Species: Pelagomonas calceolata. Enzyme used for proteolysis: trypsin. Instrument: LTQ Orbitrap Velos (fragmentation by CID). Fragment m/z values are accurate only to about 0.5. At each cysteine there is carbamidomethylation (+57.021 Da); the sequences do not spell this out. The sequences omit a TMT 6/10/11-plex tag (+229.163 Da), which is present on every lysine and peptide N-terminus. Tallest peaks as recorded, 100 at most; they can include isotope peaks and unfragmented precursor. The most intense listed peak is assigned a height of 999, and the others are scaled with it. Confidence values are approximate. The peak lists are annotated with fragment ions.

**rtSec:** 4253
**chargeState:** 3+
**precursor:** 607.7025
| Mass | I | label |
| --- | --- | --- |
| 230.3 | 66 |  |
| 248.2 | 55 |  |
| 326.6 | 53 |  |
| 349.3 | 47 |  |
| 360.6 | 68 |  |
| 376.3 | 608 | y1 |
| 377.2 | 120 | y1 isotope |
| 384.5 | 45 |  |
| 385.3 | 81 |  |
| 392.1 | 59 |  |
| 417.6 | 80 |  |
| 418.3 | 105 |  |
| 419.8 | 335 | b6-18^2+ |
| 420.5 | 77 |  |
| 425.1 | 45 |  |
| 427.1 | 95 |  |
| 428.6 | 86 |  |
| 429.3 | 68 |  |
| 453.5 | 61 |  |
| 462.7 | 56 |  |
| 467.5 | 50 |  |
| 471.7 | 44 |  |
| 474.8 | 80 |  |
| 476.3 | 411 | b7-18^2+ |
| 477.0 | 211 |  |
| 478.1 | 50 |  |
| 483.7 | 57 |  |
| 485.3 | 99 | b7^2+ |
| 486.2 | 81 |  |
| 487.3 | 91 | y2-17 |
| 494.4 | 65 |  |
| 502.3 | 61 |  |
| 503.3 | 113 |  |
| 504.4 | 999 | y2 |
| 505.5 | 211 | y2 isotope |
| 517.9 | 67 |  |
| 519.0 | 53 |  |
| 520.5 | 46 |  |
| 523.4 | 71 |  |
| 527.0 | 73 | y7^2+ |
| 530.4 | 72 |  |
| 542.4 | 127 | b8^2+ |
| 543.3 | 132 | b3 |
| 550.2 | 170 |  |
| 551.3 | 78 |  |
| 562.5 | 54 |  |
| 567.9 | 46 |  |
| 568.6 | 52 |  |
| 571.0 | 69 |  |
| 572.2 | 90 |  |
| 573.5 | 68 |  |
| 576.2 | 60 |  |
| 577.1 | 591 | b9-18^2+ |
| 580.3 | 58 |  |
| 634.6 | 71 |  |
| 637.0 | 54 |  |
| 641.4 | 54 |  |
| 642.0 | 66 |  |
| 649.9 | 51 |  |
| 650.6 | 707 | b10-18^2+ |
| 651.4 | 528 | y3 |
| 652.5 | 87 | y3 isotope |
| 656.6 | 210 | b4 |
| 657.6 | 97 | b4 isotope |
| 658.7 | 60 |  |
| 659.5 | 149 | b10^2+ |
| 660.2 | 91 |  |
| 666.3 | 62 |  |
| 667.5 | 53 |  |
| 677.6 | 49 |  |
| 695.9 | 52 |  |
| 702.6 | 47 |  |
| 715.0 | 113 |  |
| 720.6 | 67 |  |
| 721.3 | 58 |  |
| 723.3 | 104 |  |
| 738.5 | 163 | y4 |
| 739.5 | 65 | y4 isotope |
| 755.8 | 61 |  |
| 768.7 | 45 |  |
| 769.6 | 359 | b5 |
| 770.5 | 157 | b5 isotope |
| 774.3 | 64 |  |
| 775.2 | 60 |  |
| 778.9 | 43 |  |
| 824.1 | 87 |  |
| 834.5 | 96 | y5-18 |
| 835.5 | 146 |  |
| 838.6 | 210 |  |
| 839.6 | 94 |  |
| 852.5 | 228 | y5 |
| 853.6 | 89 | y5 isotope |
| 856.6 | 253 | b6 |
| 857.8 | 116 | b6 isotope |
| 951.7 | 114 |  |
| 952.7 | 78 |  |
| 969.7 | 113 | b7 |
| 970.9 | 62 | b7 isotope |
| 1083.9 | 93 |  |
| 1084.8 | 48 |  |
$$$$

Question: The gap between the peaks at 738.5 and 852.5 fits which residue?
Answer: The two peaks differ by 114.0; this matches asparagine (N), residue mass 114.0.

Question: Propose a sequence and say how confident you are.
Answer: ELALLSINSFQK (very strong, 99%)

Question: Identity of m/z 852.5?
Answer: m/z 852.5 represents y5, namely the last 5 residues (NSFQK), charge 1+.

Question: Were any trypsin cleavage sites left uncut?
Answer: None present.

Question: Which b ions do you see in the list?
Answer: b3, b4, b5, b6, b7, b8 and b10.